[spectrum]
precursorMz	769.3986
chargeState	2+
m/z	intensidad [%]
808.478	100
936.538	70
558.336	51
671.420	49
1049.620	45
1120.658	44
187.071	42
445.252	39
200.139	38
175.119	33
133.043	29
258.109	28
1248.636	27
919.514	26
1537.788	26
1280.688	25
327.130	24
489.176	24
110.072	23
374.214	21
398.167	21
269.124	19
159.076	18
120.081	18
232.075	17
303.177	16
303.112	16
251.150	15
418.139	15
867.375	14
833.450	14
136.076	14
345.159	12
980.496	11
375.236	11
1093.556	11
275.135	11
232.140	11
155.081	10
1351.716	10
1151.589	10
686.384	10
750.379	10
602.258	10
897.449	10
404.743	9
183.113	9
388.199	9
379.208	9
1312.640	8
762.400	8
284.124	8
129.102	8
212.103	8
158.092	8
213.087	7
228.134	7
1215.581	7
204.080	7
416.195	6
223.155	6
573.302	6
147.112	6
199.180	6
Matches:
1. DAAC(cam)ALQHLLAAAGR (confidence 99%)
Chemical formula: C64H108N22O20S
Backbone bonds with an ion: 13 of 14
Observed mass: 1536.783 Da
Fragment ions: 110.07 is imm. H | 133.04 is imm. C(cam) | 158.09 is y1-NH3 | 159.08 is a2 | 175.12 is y1 | 187.07 is b2 | 204.08 is int. AC(cam)-CO | 223.16 is int. HL-CO | 232.08 is int. AC(cam) | 232.14 is y2 | 251.15 is int. HL | 258.11 is b3 | 303.11 is int. AAC(cam) | 303.18 is y3 | 345.16 is int. C(cam)AL | 374.21 is y4 | 379.21 is int. LQH | 404.74 is y8^2+ | 416.20 is int. AC(cam)AL | 418.14 is b4 | 445.25 is y5 | 489.18 is b5 | 558.34 is y6 | 602.26 is b6 | 671.42 is y7 | 808.48 is y8 | 867.38 is b8 | 919.51 is y9-NH3 | 936.54 is y9 | 1049.62 is y10 | 1120.66 is y11 | 1280.69 is y12 | 1351.72 is y13 | 1537.79 is parent

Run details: The study's record names Spodoptera frugiperda and Trichoplusia ni. Conditions of this sample: strain: Sf21; material: cells; extract: tryptic peptides, high pH reversed-phase prefractionated; method: MaxQuant Andromeda peak list, HCD FTMS. For digestion, trypsin was used. The software merged each recognised isotope cluster into one peak at charge 1.